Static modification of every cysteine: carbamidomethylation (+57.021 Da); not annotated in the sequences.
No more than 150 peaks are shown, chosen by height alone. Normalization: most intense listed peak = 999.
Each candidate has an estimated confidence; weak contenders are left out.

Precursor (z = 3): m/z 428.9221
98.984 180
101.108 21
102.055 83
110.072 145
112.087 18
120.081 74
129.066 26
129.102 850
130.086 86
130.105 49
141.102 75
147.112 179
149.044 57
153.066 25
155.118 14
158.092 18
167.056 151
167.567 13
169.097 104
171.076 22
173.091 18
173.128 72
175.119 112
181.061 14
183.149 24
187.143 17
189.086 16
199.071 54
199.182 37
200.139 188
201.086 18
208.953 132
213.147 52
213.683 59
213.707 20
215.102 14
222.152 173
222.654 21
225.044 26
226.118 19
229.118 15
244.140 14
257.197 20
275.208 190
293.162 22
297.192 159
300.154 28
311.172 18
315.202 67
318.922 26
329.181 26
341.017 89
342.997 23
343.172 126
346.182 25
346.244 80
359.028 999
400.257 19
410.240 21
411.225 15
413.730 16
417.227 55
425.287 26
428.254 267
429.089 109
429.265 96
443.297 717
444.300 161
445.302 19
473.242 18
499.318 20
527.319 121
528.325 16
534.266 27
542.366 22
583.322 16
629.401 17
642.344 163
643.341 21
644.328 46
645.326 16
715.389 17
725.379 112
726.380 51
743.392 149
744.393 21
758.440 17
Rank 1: KAEVVDTVPAKK
Confidence in the match: 99%
Mods: none
Molecular formula: C57H101N15O18
Calculated mass: 1283.7449 Da
Mass error: -0.3 ppm
Matched intensity: 50%
Precursor neutral mass: 1283.744 Da
Order not shown by the fragments: K1-A2
Fragment assignments:
101.11: a1
102.06: E immonium
129.10: y1-H2O
130.09: y1-NH3
130.11: y1-H2O M+1
147.11: y1
200.14: b2
222.15: y4++
222.65: y4++ M+1
257.20: y2-H2O
275.21: y2
297.19: internal-PAK
300.15: internal-AEV
311.17: b3-H2O
329.18: b3
346.24: y3
410.24: b4-H2O
411.23: b4-NH3
425.29: y4-H2O
443.30: y4
444.30: y4 M+1
445.30: y4 M+2
527.32: b5
528.33: b5 M+1
542.37: y5
642.34: b6
725.38: b7-H2O
726.38: b7-H2O M+1
743.39: b7
744.39: b7 M+1
758.44: y7

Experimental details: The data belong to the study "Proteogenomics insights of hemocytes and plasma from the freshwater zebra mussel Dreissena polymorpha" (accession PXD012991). The sample derives from Dreissena polymorpha. Proteolytic enzyme: trypsin. For these measurements the instrument was Q Exactive.